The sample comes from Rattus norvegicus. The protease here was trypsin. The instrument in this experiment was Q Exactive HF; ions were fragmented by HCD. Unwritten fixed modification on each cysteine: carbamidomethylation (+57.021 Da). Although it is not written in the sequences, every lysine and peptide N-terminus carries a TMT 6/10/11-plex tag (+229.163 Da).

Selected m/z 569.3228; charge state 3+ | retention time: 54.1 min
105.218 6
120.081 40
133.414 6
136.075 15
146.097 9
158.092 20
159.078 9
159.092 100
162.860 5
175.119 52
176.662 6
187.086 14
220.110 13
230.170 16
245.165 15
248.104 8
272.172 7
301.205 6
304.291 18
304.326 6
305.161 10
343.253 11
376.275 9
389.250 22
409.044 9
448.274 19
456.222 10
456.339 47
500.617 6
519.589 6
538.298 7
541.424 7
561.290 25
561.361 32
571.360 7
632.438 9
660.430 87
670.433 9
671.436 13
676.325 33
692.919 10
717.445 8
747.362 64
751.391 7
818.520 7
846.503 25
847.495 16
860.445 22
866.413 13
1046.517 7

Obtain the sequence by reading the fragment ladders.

The neutral mass calculated from the precursor m/z 569.3228 and charge 3+ is 1704.947 Da.

Reading the y ions from the C-terminus, with water plus a proton (19.018) as the start:
y1 175.119: +156.101 = R
y3 389.250: +214.131 = tentatively L/I + T, order unknown
y5 561.290: +172.040 = tentatively D + G, order unknown
y6 676.325: +115.035 = maybe D
y7 747.362: +71.037 = A
y8 860.445: +113.083 = L/I
y9 1046.517: +186.072 = W
From the last y ion to the intact peptide (MH+): 659.44 = a gap (residues unknown)

b-ion ladder, read starting at the N-terminus, from a single proton (1.007):
b1 301.205: +300.198 = A with the terminal +229.16
b2 448.274: +147.069 = F
b3 561.361: +113.087 = L/I
b4 660.430: +99.069 = V
b5 846.503: +186.073 = W

From these steps alone: AFLVWLA[115.035][172.040][214.131]R. Any L could be I.

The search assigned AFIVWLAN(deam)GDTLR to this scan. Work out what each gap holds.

N(deam) weighs 115.027, for the gap of 115.035.
GD weighs 172.048, for the gap of 172.040.
TL weighs 214.132, for the gap of 214.131.
Peptide mass: 1704.940 Da (calculated).

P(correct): 99%
Matched peaks:
120.081 F immonium
158.092 y1-NH3
159.092 W immonium
175.119 y1
230.170 cleaved tag
301.205 b1
389.250 y3
448.274 b2
561.290 y5
561.361 b3
660.430 b4
676.325 y6
747.362 y7
846.503 b5
860.445 y8
1046.517 y9